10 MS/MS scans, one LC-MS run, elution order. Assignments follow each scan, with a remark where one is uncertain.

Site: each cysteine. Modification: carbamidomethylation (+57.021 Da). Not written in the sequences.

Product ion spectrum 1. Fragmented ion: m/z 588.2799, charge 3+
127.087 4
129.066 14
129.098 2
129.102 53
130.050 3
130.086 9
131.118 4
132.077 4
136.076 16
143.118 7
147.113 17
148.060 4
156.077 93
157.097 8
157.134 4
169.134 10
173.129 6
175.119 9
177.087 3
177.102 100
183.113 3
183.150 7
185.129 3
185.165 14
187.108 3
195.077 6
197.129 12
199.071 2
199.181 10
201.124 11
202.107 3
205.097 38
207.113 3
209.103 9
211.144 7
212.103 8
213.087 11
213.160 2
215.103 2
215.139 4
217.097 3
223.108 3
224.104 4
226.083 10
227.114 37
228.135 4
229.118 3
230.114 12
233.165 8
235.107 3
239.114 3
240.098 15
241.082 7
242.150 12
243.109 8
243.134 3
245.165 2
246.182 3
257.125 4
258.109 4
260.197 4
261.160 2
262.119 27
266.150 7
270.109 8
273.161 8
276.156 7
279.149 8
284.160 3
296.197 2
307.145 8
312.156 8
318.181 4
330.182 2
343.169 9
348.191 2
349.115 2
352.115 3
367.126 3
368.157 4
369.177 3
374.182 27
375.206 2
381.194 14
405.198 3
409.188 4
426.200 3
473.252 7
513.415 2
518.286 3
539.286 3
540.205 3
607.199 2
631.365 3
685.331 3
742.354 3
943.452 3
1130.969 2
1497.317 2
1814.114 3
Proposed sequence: GFGFIQQENGPDVFAH
Assignment confidence: 0.99
Calculated mass: 1761.8111 Da
Labelled peaks:
mz,ion
156.077,y1
227.114,y2
374.182,y3
473.252,y4
685.331,y6
343.169,y6^2
742.354,y7
205.097,b2
262.119,b3
409.188,b4
209.103,y2-H2O
177.102,a2
381.194,a4
270.109,GPD internal
312.156,PDV internal
318.181,GFI internal
369.177,GPDV internal

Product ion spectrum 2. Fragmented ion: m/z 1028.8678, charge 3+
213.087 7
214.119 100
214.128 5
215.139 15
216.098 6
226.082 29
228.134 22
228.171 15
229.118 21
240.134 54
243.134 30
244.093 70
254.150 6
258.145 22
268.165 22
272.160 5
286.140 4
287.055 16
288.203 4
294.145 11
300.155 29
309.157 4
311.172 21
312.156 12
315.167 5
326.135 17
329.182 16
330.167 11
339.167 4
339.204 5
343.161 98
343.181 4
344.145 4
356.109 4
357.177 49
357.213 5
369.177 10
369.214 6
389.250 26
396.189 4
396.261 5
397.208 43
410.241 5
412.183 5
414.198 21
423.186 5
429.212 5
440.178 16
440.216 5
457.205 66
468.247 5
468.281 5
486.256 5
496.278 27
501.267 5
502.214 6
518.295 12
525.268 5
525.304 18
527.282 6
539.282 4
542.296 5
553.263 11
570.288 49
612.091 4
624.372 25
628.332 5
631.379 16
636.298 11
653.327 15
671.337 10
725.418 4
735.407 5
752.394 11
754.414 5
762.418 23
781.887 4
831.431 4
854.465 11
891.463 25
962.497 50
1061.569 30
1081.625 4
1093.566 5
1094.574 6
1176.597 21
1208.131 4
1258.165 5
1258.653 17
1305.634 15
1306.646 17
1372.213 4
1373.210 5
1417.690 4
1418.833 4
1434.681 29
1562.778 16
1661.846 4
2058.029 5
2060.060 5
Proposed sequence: (+43.01)-GLENITVEKPAVEVKEEDVAEMLETLR
Assignment confidence: 0.90
Calculated mass: 3083.5696 Da
Labelled peaks:
mz,ion
288.203,y2
389.250,y3
518.295,y4
631.379,y5
762.418,y6
891.463,y7
962.497,y8
1061.569,y9
1176.597,y10
1305.634,y11
653.327,y11^2
1434.681,y12
1562.778,y13
781.887,y13^2
1661.846,y14
831.431,y14^2
2058.029,y18
1093.566,y19^2
1258.165,y22^2
214.119,b2
343.161,b3
457.205,b4
570.288,b5
671.337,b6
501.267,y4-NH3
440.178,b4-NH3
553.263,b5-NH3
752.394,b7-H2O
315.167,a3
429.212,a4
542.296,a5
215.139,IT internal
216.098,EN-CO internal
226.082,EN-H2O internal
228.134,NI internal
228.171,VK internal
229.118,VE internal
240.134,EK-H2O internal
243.134,LE internal
244.093,EN internal
258.145,EK internal
268.165,PAV internal
286.140,DVA internal
300.155,AVE internal
311.172,NIT-H2O internal
312.156,TVE-H2O internal
326.135,EDV-H2O internal
329.182,NIT internal
330.167,TVE internal
339.167,LEN-H2O internal
339.204,VEK-H2O internal
344.145,EDV internal
357.177,LEN internal
357.213,VEK internal
396.261,KPAV internal
397.208,PAVE internal
486.256,EVKE internal
496.278,PAVEV internal
502.214,KEED internal
624.372,PAVEVK internal
1306.646,y11 iso1

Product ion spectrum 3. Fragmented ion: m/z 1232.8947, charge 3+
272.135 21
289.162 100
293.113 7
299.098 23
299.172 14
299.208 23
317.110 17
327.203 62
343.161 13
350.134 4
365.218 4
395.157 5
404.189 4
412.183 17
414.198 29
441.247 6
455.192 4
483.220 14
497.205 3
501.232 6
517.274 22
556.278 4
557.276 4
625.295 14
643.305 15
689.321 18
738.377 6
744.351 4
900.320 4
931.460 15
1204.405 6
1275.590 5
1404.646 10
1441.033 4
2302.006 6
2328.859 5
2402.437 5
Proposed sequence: (+43.01)-VAINDSLYGVGFYEGEFTTADEGTADNKGDLDNR
Assignment confidence: 0.40
Labelled peaks:
mz,ion
289.162,y2
404.189,y3
517.274,y4
689.321,y6
931.460,y8
1275.590,y12
1404.646,y13
327.203,b3
441.247,b4
556.278,b5
643.305,b6
272.135,y2-NH3
625.295,b6-H2O
738.377,b7-H2O
299.208,a3
293.113,YE internal
299.098,NDS-H2O internal
299.172,AIN internal
317.110,NDS internal
343.161,IND internal
350.134,YEG internal
414.198,AIND internal
497.205,GFYE internal

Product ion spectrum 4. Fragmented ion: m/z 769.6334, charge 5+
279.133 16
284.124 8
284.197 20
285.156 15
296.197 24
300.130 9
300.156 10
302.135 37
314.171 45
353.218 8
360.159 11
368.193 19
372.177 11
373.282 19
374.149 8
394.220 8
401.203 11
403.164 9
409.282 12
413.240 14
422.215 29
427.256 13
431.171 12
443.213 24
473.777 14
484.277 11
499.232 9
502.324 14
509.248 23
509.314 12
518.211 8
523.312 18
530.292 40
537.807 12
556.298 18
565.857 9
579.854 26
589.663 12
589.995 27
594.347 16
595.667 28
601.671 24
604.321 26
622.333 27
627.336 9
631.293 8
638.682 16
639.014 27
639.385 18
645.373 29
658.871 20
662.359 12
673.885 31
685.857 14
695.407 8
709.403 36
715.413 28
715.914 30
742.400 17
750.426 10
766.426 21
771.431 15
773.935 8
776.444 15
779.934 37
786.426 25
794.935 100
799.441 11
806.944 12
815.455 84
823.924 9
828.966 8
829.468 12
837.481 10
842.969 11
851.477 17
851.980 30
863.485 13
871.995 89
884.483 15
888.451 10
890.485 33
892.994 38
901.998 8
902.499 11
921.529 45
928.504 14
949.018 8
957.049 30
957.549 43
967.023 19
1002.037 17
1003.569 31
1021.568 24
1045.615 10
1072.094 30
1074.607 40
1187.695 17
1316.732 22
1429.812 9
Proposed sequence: (+43.01)-GLAHSLKPVVLMGANGLTEAVLAEIEIALNHHELIK
Assignment confidence: 0.85
Calculated mass: 3843.1081 Da
Labelled peaks:
mz,ion
373.282,y3
502.324,y4
639.385,y5
776.444,y6
890.485,y7
1003.569,y8
1074.607,y9
537.807,y9^2
1187.695,y10
594.347,y10^2
1316.732,y11
658.871,y11^2
1429.812,y12
715.413,y12^2
779.934,y13^2
815.455,y14^2
871.995,y15^2
921.529,y16^2
957.049,y17^2
1021.568,y18^2
1072.094,y19^2
285.156,b3
422.215,b4
509.248,b5
622.333,b6
750.426,b7
473.777,b9^2
1045.615,b10
523.312,b10^2
579.854,b11^2
645.373,b12^2
673.885,b13^2
709.403,b14^2
766.426,b15^2
794.935,b16^2
530.292,b16^3
851.477,b17^2
901.998,b18^2
601.671,b18^3
1002.037,b20^2
806.944,y14-NH3^2
863.485,y15-NH3^2
604.321,b6-H2O
829.468,b8-H2O
786.426,b16-NH3^2
842.969,b17-NH3^2
892.994,b18-H2O^2
394.220,a4
284.124,TEA-H2O internal
284.197,AVL internal
296.197,PVV internal
300.130,GANG internal
300.156,EAV internal
302.135,TEA internal
314.171,LAE internal
372.177,EIE internal
374.149,MGAN internal
401.203,GLTE internal
409.282,PVVL internal
413.240,EAVL internal
427.256,LAEI internal
443.213,AEIE internal
518.211,NHHE internal
715.914,y12^2 iso1
851.980,b17^2 iso1
902.499,b18^2 iso1
957.549,y17^2 iso1

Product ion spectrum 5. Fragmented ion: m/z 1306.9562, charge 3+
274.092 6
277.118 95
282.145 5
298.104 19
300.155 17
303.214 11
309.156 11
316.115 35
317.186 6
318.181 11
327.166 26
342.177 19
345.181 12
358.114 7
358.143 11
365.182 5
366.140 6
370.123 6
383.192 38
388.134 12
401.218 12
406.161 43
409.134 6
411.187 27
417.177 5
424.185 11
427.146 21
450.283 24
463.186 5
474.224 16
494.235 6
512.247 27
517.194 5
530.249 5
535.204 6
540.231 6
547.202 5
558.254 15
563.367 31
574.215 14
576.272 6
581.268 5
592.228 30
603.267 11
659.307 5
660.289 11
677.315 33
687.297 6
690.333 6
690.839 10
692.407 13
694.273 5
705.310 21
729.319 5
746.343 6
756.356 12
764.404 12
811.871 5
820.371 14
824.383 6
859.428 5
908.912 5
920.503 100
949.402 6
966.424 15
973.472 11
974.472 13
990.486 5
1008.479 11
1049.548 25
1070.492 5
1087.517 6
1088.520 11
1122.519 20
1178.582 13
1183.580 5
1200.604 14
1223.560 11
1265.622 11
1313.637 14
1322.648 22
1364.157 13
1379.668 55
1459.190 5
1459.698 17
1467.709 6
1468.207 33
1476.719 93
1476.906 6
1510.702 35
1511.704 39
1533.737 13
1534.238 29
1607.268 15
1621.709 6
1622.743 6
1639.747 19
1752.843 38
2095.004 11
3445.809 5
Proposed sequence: FEEEGIFNPQTGQSFLNNILEMGGSEEPMELFKR with an M+1 precursor
Assignment confidence: 0.99
Calculated mass: 3916.8288 Da
Labelled peaks:
mz,ion
303.214,y2
450.283,y3
563.367,y4
692.407,y5
920.503,y7
1049.548,y8
1178.582,y9
1265.622,y10
1322.648,y11
1379.668,y12
690.333,y12^2
1510.702,y13
1639.747,y14
820.371,y14^2
1752.843,y15
990.486,y17^2
1313.637,y23^2
1364.157,y24^2
1476.719,y26^2
1533.737,y27^2
1607.268,y28^2
277.118,b2
406.161,b3
535.204,b4
592.228,b5
705.310,b6
966.424,b8
811.871,y14-NH3^2
1467.709,y26-H2O^2
1468.207,y26-NH3^2
517.194,b4-H2O
574.215,b5-H2O
687.297,b6-H2O
949.402,b8-NH3
677.315,a6
282.145,EGI-H2O internal
298.104,EEG-H2O internal
300.155,EGI internal
309.156,PQT-H2O internal
316.115,EEG internal
318.181,GIF internal
327.166,PQT internal
342.177,LNN internal
358.143,EPM internal
370.123,EEE-H2O internal
388.134,EEE internal
512.247,PQTGQ internal
690.839,y12^2 iso1
1511.704,y13 iso1
1534.238,y27^2 iso1

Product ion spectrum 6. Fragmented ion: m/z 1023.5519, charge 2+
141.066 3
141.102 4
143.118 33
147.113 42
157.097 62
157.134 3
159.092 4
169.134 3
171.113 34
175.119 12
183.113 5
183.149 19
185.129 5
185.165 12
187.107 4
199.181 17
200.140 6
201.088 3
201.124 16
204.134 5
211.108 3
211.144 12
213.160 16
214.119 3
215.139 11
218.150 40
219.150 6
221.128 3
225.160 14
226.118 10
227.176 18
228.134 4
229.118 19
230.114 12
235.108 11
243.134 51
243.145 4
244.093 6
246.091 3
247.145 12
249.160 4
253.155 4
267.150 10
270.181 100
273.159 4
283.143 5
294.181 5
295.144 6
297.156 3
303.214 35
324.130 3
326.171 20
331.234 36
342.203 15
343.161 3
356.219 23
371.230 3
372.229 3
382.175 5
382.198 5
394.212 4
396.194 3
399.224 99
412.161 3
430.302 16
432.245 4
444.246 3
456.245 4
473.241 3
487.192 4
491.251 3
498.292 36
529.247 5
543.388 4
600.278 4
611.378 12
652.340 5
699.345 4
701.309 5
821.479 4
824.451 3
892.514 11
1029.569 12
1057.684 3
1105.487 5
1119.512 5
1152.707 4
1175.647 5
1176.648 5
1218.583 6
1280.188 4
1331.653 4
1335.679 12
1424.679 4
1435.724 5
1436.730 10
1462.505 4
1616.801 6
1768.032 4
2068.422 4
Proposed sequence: (+43.01)-LLEVLDQYHADYLVLAK
Assignment confidence: 0.90
Calculated mass: 2045.0833 Da
Labelled peaks:
mz,ion
147.113,y1
218.150,y2
331.234,y3
430.302,y4
543.388,y5
821.479,y7
892.514,y8
1029.569,y9
1435.724,y12
157.097,b1
270.181,b2
399.224,b3
498.292,b4
611.378,b5
1616.801,b13
200.140,y2-H2O
201.124,y2-NH3
652.340,y11-NH3^2
371.230,a3
157.134,LA-CO internal
185.129,LA internal
185.165,VL-CO internal
211.108,EV-H2O internal
213.160,VL internal
215.139,LE-CO internal
229.118,EV internal
243.134,LE internal
244.093,DQ internal
324.130,HAD internal
342.203,LEV internal
456.245,VLDQ internal
487.192,YHAD internal
491.251,DYLV internal

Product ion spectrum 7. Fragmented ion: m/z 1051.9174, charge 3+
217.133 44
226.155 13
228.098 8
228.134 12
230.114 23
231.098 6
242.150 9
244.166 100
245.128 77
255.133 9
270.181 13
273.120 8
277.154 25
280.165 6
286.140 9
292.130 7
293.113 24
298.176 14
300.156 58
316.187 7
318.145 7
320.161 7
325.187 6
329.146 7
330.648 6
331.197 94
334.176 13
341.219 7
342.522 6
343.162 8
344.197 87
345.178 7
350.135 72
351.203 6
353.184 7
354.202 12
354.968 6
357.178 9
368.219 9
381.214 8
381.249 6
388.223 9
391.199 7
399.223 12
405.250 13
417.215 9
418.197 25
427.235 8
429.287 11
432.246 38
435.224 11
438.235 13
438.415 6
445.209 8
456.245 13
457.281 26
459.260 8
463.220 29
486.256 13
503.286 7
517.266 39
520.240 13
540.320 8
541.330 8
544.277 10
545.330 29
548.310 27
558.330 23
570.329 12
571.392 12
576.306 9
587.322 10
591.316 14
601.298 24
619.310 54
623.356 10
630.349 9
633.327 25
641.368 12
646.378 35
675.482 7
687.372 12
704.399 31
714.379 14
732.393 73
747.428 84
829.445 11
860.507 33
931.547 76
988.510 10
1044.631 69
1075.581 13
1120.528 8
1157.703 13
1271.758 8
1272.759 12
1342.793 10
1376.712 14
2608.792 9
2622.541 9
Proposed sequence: LGEYLGVPFVLTTTSGSSANLLALTTLTSPK with an M+2 precursor
Assignment confidence: 0.99
Calculated mass: 3150.7064 Da
Labelled peaks:
mz,ion
244.166,y2
331.197,y3
432.246,y4
545.330,y5
646.378,y6
747.428,y7
860.507,y8
931.547,y9
1044.631,y10
1271.758,y12
1342.793,y13
300.156,b3
463.220,b4
576.306,b5
633.327,b6
732.393,b7
829.445,b8
1075.581,b10
226.155,y2-H2O
445.209,b4-H2O
714.379,b7-H2O
435.224,a4
548.310,a5
704.399,a7
217.133,PF-CO internal
228.134,NL internal
245.128,PF internal
270.181,LGV internal
273.120,SAN internal
277.154,YL internal
286.140,TSP internal
293.113,EY internal
298.176,LTT-H2O internal
316.187,LTT internal
334.176,YLG internal
341.219,NLL internal
344.197,VPF internal
350.135,GEY internal
399.223,LTSP internal
457.281,PFVL internal
558.330,PFVLT internal
1272.759,y12 iso1

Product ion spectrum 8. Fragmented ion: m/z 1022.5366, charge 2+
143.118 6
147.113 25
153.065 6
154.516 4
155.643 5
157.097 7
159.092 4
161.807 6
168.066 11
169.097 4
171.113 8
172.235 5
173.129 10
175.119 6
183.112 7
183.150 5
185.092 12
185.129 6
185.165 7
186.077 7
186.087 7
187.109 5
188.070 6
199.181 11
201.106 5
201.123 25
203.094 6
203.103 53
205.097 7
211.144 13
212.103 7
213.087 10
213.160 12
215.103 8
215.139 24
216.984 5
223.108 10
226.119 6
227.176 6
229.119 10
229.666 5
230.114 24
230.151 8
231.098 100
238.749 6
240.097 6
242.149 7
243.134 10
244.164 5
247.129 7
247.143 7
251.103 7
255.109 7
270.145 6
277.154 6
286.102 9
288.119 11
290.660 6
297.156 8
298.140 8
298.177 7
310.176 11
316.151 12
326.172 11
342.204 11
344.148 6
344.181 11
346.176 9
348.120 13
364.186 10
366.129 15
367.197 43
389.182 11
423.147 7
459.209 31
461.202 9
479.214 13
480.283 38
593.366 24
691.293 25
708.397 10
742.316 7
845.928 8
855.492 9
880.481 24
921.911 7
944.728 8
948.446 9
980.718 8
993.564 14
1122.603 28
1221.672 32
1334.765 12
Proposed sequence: TELDSYLVEITADILGYK with an M+1 precursor
Assignment confidence: 0.99
Calculated mass: 2042.0460 Da
Labelled peaks:
mz,ion
147.113,y1
310.176,y2
367.197,y3
480.283,y4
593.366,y5
708.397,y6
880.481,y8
993.564,y9
1122.603,y10
1221.672,y11
1334.765,y12
231.098,b2
344.181,b3
459.209,b4
213.087,b2-H2O
326.172,b3-H2O
691.293,b6-H2O
203.103,a2
143.118,LG-CO internal
171.113,LG internal
185.165,LV-CO internal
199.181,IL-CO internal
201.123,LD-CO internal
213.160,LV internal
215.139,IT internal
223.108,SY-CO internal
227.176,IL internal
229.119,LD internal
243.134,EL internal
251.103,SY internal
277.154,YL internal
288.119,TAD internal
298.140,LDS-H2O internal
316.151,LDS internal
342.204,LVE internal
346.176,SYL-H2O internal
348.120,DSY-H2O internal
364.186,SYL internal
366.129,DSY internal
479.214,LDSY internal

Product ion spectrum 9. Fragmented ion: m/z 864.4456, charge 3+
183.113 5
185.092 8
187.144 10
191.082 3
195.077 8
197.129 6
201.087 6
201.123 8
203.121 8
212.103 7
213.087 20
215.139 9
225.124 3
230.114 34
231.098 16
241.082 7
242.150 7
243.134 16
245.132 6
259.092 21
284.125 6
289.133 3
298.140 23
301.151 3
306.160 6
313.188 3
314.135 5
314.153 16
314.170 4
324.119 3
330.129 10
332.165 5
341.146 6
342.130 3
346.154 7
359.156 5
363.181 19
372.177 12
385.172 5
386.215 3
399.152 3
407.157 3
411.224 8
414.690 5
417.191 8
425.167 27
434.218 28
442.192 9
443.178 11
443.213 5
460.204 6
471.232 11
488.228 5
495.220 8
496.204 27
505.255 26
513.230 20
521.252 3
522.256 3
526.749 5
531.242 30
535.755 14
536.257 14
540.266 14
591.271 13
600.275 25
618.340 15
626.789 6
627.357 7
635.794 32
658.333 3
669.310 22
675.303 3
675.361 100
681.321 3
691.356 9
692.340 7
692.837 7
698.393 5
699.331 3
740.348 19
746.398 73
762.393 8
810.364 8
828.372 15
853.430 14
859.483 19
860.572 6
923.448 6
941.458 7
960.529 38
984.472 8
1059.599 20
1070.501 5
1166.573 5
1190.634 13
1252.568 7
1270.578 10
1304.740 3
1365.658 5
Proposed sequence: QTETAPAELEEALM(+15.99)VTIAGIAAGMR with an M+2 precursor
Assignment confidence: 0.90
Calculated mass: 2588.2826 Da
Labelled peaks:
mz,ion
306.160,y2
363.181,y3
434.218,y4
505.255,y5
618.340,y6
675.361,y7
746.398,y8
859.483,y9
960.529,y10
1059.599,y11
230.114,b2
359.156,b3
460.204,b4
531.242,b5
699.331,b7
828.372,b8
941.458,b9
1070.501,b10
1270.578,b12
289.133,y2-NH3
346.154,y3-NH3
417.191,y4-NH3
488.228,y5-NH3
658.333,y7-NH3
212.103,b2-H2O
213.087,b2-NH3
341.146,b3-H2O
342.130,b3-NH3
442.192,b4-H2O
443.178,b4-NH3
513.230,b5-H2O
681.321,b7-H2O
810.364,b8-H2O
923.448,b9-H2O
1252.568,b12-H2O
1365.658,b13-H2O
183.113,VT-H2O internal
187.144,TI-CO internal
197.129,TI-H2O internal
201.087,AE internal
201.123,VT internal
215.139,TI internal
225.124,EL-H2O internal
231.098,TE internal
241.082,EE-H2O internal
242.150,IAG internal
243.134,EL internal
259.092,EE internal
298.140,PAE internal
313.188,AGIA internal
314.170,AEL internal
330.129,EEA internal
332.165,ALM(+15.99) internal
372.177,ELE internal
411.224,PAEL internal
443.213,AELE internal
540.266,PAELE internal
669.310,PAELEE internal

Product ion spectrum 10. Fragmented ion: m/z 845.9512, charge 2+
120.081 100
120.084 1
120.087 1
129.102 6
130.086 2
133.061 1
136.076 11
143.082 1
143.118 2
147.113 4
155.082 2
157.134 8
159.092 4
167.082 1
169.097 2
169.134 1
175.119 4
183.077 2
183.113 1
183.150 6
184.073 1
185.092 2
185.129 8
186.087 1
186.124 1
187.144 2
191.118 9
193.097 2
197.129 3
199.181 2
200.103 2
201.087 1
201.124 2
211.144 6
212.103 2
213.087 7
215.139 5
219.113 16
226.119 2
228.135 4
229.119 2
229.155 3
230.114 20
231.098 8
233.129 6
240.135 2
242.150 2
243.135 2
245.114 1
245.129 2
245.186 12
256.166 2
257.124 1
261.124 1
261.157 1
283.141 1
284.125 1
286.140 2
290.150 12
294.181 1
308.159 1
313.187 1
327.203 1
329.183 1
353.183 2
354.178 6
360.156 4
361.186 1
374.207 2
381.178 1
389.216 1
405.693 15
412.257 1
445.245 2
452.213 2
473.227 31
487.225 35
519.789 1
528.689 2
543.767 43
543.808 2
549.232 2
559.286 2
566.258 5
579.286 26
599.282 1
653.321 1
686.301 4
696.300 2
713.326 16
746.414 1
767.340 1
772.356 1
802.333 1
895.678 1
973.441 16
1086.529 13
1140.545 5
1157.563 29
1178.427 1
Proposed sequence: FPDPAANPYLAFAALL
Assignment confidence: 0.98
Calculated mass: 1689.8766 Da
Labelled peaks:
mz,ion
245.186,y2
245.129,b2
360.156,b3
599.282,b6
713.326,b7
973.441,b9
1086.529,b10
1157.563,b11
696.300,b7-NH3
1140.545,b11-NH3
240.135,PAA internal
256.166,AAL internal
257.124,AAN internal
283.141,ANP internal
284.125,DPA internal
290.150,AFA internal
354.178,PAAN internal
361.186,AFAA internal
374.207,PYL internal
381.178,PDPA internal
445.245,PYLA internal
452.213,PDPAA internal
566.258,PDPAAN internal
120.081,F immonium
136.076,Y immonium

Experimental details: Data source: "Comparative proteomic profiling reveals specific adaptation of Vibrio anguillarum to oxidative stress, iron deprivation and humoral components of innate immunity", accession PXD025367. Taxon: Vibrio anguillarum. Enzyme used for proteolysis: trypsin. Precursors were fragmented using HCD; instrument: Q Exactive.